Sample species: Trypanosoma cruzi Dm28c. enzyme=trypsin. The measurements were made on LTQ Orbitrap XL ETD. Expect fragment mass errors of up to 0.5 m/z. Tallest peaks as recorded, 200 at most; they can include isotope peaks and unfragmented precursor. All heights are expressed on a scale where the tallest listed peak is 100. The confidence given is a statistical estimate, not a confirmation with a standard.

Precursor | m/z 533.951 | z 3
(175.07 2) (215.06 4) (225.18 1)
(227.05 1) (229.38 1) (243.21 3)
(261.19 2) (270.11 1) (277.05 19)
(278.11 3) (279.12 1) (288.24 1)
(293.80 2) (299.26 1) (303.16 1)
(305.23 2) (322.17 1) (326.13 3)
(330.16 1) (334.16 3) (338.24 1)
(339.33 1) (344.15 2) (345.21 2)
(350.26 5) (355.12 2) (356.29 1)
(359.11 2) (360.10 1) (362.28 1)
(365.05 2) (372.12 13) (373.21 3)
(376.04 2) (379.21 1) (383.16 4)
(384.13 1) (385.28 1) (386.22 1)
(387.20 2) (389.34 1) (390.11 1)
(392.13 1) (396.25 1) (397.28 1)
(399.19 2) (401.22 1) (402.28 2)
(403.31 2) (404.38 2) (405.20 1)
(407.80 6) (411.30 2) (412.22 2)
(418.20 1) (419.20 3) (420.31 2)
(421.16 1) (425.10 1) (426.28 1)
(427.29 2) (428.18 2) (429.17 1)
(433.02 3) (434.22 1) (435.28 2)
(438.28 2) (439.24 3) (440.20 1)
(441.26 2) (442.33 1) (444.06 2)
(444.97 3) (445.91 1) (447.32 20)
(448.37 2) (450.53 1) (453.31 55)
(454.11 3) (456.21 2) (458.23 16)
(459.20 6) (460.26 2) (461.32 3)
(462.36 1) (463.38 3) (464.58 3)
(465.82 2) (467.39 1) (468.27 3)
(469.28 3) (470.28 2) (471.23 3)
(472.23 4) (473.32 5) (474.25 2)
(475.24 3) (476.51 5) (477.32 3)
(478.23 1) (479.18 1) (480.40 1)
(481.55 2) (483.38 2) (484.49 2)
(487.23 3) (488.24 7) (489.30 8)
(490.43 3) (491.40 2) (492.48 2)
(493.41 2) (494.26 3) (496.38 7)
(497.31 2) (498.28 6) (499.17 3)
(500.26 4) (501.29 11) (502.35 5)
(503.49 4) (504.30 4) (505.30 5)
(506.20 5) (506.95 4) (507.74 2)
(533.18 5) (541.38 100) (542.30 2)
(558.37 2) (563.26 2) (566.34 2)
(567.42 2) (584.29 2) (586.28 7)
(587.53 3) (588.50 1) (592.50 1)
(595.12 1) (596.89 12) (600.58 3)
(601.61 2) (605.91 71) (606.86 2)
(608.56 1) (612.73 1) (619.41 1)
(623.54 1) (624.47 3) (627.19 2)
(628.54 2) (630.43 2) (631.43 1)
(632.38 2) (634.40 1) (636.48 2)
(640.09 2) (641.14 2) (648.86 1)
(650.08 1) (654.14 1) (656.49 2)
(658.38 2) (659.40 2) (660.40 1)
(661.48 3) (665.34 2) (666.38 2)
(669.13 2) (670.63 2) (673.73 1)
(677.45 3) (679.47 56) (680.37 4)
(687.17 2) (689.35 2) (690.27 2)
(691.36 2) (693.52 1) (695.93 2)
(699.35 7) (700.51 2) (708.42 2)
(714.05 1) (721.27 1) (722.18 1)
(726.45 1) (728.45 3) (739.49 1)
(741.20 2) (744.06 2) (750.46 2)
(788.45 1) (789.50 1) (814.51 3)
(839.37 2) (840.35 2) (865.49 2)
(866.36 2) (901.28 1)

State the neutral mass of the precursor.
Using (m/z − 1.00728) × 3, the mass is 1598.831 Da.

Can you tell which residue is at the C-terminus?
Arginine, written R.

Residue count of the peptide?
Peptide length = 14 residues.

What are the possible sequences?
* ELFEGPLDIKPGER (99%)

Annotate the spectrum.
175.07 y_1; 243.21 b_2; 372.12 b_3-H2O; 373.21 b_3-H2O 13C; 447.32 y_12-H2O³⁺; 453.31 y_12³⁺; 458.23 y_4; 459.20 y_4 13C; 501.29 b_4-H2O; 541.38 y_10²⁺; 586.28 y_5; 596.89 y_11-H2O²⁺; 605.91 y_11²⁺; 679.47 y_12²⁺; 699.35 y_6; 700.51 y_6 13C

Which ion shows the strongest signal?
The peak at m/z 541.38 comes from y_10²⁺, that is, the last 10 residues (GPLDIKPGER), charge 2+.

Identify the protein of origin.
Uncharacterized protein (C3747_26g243, A0A2V2X622), residues 68 to 81 (other genes whose proteins hold it: 1).

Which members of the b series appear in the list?
b2.

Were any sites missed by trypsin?
No site was missed.